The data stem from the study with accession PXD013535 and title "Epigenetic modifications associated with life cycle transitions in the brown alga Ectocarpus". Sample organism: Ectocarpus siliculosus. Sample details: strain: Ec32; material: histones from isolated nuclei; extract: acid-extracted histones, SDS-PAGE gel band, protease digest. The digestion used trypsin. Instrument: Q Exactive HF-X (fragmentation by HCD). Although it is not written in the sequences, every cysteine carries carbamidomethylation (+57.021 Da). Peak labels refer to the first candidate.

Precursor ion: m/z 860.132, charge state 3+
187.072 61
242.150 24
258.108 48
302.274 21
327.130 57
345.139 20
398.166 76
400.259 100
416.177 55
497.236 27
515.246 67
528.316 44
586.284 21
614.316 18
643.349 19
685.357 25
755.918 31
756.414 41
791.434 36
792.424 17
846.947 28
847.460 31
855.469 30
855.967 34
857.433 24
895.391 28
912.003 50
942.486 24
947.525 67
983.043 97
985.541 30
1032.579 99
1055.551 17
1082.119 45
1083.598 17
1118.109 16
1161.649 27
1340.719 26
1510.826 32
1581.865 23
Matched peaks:
ion	m/z
b(2)	187.072
LQ internal	242.150
b(3)	258.108
b(4)-H2O	327.130
b(4)	345.139
b(5)-H2O	398.166
y(4)	400.259
b(5)	416.177
b(6)-H2O	497.236
b(6)	515.246
y(6)	528.316
b(7)	614.316
y(7)	643.349
b(8)	685.357
y(15)^2	755.918
y(15)^2 M+1	756.414
y(16)^2	791.434
y(17)-NH3^2	846.947
y(17)^2	855.469
y(17)^2 M+1	855.967
y(9)	857.433
y(18)^2	912.003
y(19)^2	947.525
y(20)^2	983.043
y(10)	985.541
y(21)^2	1032.579
y(22)^2	1082.119
y(13)	1340.719
y(15)	1510.826
y(16)	1581.865
Hits:
- DAASAVVAALQAGINQIKDVDGAPGVK [confident, 99%]
Mods: none; Chemical formula: C111H188N32O38; Bond coverage: 17 of 26; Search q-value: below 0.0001; From protein: Contains domains for prephenate dehydrogenase and nucleoside-diphosphate-sugar epimerases (TyrA/WcaG, D7FTF3); Species: Ectocarpus siliculosus